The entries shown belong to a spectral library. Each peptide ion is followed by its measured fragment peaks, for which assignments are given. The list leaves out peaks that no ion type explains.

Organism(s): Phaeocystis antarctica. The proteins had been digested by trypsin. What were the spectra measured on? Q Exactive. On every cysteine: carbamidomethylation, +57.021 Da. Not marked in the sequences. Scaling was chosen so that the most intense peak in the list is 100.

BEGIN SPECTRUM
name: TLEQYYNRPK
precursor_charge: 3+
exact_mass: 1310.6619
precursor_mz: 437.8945
'101.071' '34' (imm. Q)
'102.055' '16' (imm. E)
'112.087' '4' (imm. R-17)
'129.102' '43' (y1-18)
'130.086' '14' (y1-17)
'136.075' '65' (imm. Y)
'147.112' '14' (y1)
'187.144' '100' (a2)
'197.128' '5' (b2-18)
'215.138' '20' (b2)
'226.153' '3' (y2-18)
'240.097' '16' (int EQ-18)
'244.164' '5' (y2)
'258.107' '10' (int EQ)
'400.264' '5' (y3)
'403.159' '4' (int EQY-18)
'421.171' '2' (int EQY)
'476.242' '13' (y7-17^2)
'497.283' '6' (y4-17)
'514.309' '19' (y4)
'540.264' '9' (y8-18^2)
'549.271' '6' (y8^2)
'597.274' '5' (int YYNR)
'677.371' '22' (y5)
'823.402' '3' (y6-17)
'840.430' '21' (y6)
END SPECTRUM
Assignment confidence: 99%

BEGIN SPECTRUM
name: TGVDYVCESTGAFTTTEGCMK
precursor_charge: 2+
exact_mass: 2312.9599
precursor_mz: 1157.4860
'159.075' '15' (b2)
'240.132' '9' (b3-18)
'251.101' '15' (int DY-28)
'258.143' '34' (b3)
'272.122' '27' (int GVD)
'276.133' '8' (int GAF)
'278.151' '9' (y2)
'279.095' '29' (int DY)
'290.077' '8' (int CE)
'355.158' '15' (b4-18)
'373.168' '60' (b4)
'378.163' '15' (int VDY)
'438.179' '14' (y3)
'495.202' '70' (y4)
'508.236' '32' (a5)
'518.223' '33' (b5-18)
'536.232' '48' (b5)
'607.302' '14' (a6)
'624.242' '29' (y5)
'635.295' '15' (b6)
'725.290' '40' (y6)
'826.337' '31' (y7)
'927.383' '46' (y8)
'1074.450' '52' (y9)
'1145.492' '29' (y10)
'1202.512' '64' (y11)
'1303.553' '62' (y12)
'1390.589' '68' (y13)
'1519.630' '35' (y14)
'1679.657' '100' (y15)
'1778.722' '38' (y16)
END SPECTRUM
Assignment confidence: 99%

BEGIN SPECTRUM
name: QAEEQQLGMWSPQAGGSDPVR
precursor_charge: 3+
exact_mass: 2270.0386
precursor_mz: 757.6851
'159.091' '55' (imm. W)
'169.134' '5' (int PV-28)
'171.113' '5' (int LG)
'175.119' '25' (y1)
'185.092' '4' (int SP)
'186.087' '5' (int AGG)
'197.129' '5' (int PV)
'198.124' '9' (int PQ-28)
'201.087' '5' (int AE)
'226.118' '39' (int PQ)
'240.098' '15' (int EQ-18)
'242.150' '6' (int QL)
'257.124' '5' (int QQ)
'258.109' '5' (int EQ)
'297.155' '12' (int PQA)
'371.239' '100' (y3)
'434.717' '4' (y9-18^2)
'483.734' '10' (y10-17^2)
'492.248' '36' (y10^2)
'586.252' '5' (b5)
'630.318' '12' (y6)
'687.342' '51' (y7)
'697.283' '10' (b6-17)
'714.304' '5' (b6)
'867.384' '14' (b8-17)
'869.413' '13' (y9-17)
'884.407' '8' (b8)
'886.435' '22' (y9)
'983.489' '86' (y10)
'1015.447' '10' (b9)
'1070.521' '28' (y11)
END SPECTRUM
Assignment confidence: 98%

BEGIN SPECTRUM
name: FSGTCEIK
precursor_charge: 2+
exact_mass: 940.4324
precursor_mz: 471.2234
'74.061' '3' (imm. T)
'84.045' '6' (imm. E-18)
'84.081' '11' (imm. K-17)
'86.097' '22' (imm. L/I)
'102.055' '4' (imm. E)
'120.081' '100' (imm. F)
'129.102' '15' (y1-18)
'130.086' '6' (y1-17)
'133.043' '2' (imm. C(cam))
'147.113' '10' (y1)
'207.112' '8' (a2)
'235.108' '2' (b2)
'260.197' '6' (y2)
'290.081' '2' (int CE)
'371.231' '1' (y3-18)
'389.240' '1' (y3)
'707.338' '3' (y6)
'794.373' '4' (y7)
END SPECTRUM
Assignment confidence: 99%